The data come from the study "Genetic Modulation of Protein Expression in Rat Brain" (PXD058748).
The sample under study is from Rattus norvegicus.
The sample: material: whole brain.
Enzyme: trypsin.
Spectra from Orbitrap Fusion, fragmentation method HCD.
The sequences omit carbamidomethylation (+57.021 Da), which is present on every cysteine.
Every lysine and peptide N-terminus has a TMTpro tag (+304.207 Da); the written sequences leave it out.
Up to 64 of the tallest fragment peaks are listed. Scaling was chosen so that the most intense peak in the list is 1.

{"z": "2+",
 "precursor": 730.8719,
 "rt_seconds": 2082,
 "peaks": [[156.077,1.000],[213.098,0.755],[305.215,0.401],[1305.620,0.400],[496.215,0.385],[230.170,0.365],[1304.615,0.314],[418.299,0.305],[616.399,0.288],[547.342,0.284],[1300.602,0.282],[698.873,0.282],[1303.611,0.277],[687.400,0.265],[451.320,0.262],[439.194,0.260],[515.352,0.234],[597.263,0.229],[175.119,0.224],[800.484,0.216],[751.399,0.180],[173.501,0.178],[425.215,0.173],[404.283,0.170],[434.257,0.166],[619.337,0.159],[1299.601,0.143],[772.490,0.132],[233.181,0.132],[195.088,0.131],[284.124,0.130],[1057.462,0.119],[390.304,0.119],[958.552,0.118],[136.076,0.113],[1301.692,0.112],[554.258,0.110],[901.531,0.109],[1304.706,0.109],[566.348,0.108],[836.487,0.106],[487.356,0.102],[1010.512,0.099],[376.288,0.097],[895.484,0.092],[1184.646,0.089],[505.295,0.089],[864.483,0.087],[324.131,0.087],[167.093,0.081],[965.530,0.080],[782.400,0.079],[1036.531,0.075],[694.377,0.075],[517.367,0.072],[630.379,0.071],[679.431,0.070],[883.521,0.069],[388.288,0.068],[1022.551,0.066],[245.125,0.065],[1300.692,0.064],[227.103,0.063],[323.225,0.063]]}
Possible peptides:
1) VLCTEEYSR (prob. 90%)
Modified residues: only the fixed ones; Elemental formula: C56[13C]7H102N14[15N]2O21S; Calculated monoisotopic mass: 1459.7302 Da; Matched intensity: 14%; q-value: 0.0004; Protein: Netrin G2 (Ntng2, A0A8I5ZVI0); Organism: Rattus norvegicus; Measured neutral mass: 1459.729 Da
Ions assigned: 175.119 y1+, 425.215 y3+, 554.258 y4+, 1057.462 y8+, 404.283 b1+, 517.367 b2+, 1036.531 b6+, 245.125 y2-NH3+, 376.288 a1+, 136.076 Y immonium, 305.215 whole tag